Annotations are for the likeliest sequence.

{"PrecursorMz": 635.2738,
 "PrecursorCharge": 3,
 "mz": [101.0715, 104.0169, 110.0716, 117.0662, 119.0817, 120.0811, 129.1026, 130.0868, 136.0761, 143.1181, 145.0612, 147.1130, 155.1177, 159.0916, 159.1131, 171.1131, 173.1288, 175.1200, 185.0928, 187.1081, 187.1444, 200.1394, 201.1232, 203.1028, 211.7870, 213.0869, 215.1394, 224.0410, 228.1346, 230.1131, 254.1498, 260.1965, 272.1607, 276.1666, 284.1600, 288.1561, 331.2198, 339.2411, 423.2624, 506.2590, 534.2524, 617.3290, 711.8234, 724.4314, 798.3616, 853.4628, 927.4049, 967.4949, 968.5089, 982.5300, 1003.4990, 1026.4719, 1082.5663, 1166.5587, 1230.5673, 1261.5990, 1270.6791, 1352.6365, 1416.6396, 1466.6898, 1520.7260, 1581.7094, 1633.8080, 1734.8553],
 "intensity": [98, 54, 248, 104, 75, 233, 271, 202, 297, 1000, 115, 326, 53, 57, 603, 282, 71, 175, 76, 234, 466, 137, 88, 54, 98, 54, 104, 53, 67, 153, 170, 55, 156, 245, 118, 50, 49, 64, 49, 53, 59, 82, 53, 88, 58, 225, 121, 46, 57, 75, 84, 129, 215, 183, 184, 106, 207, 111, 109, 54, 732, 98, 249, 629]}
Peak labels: 175.1200 [y(1)], 331.2198 [y(2)], 534.2524 [y(8) 2+], 1230.5673 [y(9)], 1416.6396 [y(10)], 145.0612 [b(2)], 1003.4990 [y(8)-CH4SO], 1166.5587 [y(9)-CH4SO], 1352.6365 [y(10)-CH4SO], 1466.6898 [y(11)-CH4SO], 1581.7094 [y(12)-CH4SO], 117.0662 [a(2)], 136.0761 [Y immonium], 159.0916 [W immonium]
Putative peptide: SGNDNWYMLSM(ox)EERR (prob. 0.50) / SGNDNWYM(ox)LSMEERR (prob. 0.40)
Protein match: Coproheme decarboxylase (chdC, P39645); Protein positions: 157-171; Taxon: Bacillus subtilis; Neutral mass: 1902.800 Da

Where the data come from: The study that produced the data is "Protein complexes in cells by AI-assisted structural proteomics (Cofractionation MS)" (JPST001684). The sample was obtained from Bacillus subtilis subsp. subtilis str. 168. Experimental condition: strain: 168. Protein digestion was performed with trypsin. Acquired on Q Exactive.